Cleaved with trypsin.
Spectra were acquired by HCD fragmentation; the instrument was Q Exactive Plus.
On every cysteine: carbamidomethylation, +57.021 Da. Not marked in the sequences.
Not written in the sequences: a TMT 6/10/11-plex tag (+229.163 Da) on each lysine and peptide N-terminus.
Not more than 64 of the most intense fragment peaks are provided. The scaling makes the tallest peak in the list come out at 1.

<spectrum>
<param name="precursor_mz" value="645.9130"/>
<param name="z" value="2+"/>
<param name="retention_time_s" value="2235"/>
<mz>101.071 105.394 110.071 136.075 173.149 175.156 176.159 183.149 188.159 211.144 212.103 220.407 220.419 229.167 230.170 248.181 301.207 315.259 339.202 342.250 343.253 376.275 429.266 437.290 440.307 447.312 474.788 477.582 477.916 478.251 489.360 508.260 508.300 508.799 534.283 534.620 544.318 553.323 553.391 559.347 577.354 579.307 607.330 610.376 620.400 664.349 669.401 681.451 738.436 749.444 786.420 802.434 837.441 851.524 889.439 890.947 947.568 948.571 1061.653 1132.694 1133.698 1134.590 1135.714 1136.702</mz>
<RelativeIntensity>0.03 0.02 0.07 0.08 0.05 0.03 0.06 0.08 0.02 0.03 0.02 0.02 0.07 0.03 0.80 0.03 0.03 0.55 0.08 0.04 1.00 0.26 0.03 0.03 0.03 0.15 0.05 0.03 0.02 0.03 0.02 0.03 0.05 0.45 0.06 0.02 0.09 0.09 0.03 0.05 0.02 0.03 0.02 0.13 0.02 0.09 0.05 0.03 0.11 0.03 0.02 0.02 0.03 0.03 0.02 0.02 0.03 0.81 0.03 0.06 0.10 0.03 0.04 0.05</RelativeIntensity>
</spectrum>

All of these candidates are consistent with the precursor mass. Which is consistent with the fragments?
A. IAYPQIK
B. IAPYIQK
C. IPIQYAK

The answer is IPIQYAK, option C. b and y ions matched: 6 for A, 4 for B and 11 for C.

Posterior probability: 99%
Assigned peaks: 376.275 y1 +K; 447.312 y2 +A; 610.376 y3 +Y; 738.436 y4 +Q; 851.524 y5 +I; 948.571 y6 +P; 474.788 y6++; 343.253 b1 +I; 440.307 b2 +P; 553.391 b3 +I; 681.451 b4 +Q; 315.259 a1; 183.149 internal-PI-CO; 211.144 internal-PI; 339.202 internal-PIQ; 101.071 imm(Q); 136.075 imm(Y); 230.170 tag ion